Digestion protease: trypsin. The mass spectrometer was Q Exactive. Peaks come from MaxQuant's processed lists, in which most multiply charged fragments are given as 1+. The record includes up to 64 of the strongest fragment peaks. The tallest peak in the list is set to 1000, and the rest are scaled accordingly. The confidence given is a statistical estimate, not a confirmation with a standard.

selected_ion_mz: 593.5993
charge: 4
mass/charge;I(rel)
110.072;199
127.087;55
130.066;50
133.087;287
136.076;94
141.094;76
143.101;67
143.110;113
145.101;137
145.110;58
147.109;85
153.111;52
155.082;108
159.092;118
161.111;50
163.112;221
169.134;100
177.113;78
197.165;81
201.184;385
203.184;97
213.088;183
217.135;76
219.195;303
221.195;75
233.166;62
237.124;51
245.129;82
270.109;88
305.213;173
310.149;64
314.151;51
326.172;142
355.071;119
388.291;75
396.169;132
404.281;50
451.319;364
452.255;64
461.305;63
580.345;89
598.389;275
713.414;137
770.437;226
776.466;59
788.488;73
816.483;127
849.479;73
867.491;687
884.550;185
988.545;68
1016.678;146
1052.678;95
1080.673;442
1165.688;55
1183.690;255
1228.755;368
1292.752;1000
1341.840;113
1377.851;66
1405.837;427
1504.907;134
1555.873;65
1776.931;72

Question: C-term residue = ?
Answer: Lysine, symbol K.

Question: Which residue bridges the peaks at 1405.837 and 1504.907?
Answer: The spacing comes out at 99.070. That corresponds to valine (V), residue mass 99.068.

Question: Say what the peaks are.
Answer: [(451.319, "y1"), (598.389, "y2"), (713.414, "y3"), (770.437, "y4"), (867.491, "y5"), (884.550, "b2"), (1080.673, "b4"), (1292.752, "b6"), (1405.837, "b7"), (1504.907, "b8"), (1016.678, "b4-CH4SO"), (1228.755, "b6-CH4SO"), (1341.840, "b7-CH4SO"), (1052.678, "a4"), (1377.851, "a7"), (270.109, "int PGN(deam)"), (326.172, "int PDL"), (305.213, "cleaved tag")]

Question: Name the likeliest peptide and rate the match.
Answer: (itraq8)-M(ox)K(itraq8)PVPDLVPGN(deam)FK(itraq8) - high, 98%